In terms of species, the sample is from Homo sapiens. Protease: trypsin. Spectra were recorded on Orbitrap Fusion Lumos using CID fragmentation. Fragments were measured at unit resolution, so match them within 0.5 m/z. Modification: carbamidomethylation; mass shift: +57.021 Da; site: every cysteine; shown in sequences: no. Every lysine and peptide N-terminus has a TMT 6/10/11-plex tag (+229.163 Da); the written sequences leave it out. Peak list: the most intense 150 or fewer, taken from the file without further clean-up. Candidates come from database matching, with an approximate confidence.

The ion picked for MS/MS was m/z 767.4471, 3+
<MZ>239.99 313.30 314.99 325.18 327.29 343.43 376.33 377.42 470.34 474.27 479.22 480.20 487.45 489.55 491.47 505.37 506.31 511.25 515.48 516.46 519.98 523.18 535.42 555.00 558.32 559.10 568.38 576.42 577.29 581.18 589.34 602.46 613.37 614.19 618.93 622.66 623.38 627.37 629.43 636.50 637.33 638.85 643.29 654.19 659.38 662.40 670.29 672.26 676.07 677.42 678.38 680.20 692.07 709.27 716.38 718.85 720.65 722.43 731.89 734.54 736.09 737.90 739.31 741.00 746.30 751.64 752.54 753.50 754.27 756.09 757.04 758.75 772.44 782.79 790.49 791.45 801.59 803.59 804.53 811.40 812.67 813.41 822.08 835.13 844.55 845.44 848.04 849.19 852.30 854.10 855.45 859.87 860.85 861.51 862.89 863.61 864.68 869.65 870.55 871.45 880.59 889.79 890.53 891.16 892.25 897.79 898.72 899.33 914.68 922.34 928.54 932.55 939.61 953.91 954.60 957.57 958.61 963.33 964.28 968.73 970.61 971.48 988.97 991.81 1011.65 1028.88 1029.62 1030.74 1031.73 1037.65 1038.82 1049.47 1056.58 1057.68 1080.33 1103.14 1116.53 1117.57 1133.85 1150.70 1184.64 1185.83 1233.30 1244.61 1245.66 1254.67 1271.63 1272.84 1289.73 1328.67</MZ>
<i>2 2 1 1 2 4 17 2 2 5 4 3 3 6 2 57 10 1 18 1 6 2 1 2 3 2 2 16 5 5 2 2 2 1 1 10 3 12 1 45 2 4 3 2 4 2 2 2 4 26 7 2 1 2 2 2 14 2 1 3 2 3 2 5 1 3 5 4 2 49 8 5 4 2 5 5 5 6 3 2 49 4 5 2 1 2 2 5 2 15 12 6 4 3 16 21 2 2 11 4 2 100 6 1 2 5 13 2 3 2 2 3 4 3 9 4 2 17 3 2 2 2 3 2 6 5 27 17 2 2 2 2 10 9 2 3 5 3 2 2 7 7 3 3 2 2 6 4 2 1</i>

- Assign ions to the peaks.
  889.79 is b(16)-H2O^2+, 505.37 is y(2), 756.09 is b(13)^2+, 812.67 is b(14)^2+, 636.50 is b(10)^2+, 1029.62 is y(8), 677.42 is y(4), 515.48 is y(8)^2+, 376.33 is y(1), 963.33 is b(17)^2+, 1030.74 is y(8) isotope, 576.42 is y(3), 862.89 is b(15)^2+, 854.10 is b(15)-H2O^2+, 720.65 is b(12)^2+, 898.72 is b(16)^2+, 627.37 is b(10)-H2O^2+, 870.55 is b(6), 506.31 is y(2) isotope, 1056.58 is b(8), 622.66 is y(10)^2+, 678.38 is y(4) isotope, 1184.64 is b(9), 1011.65 is y(8)-H2O, 474.27 is b(2), 790.49 is y(5), 577.29 is y(3) isotope, 957.57 is b(7), 871.45 is b(6) isotope, 939.61 is b(7)-H2O, 659.38 is y(4)-H2O, 932.55 is y(7), 558.32 is y(3)-H2O, 861.51 is y(6), 958.61 is b(7) isotope, 377.42 is y(1) isotope

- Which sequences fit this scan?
  LMPVSLSVQSPAALTAEK, probability 99%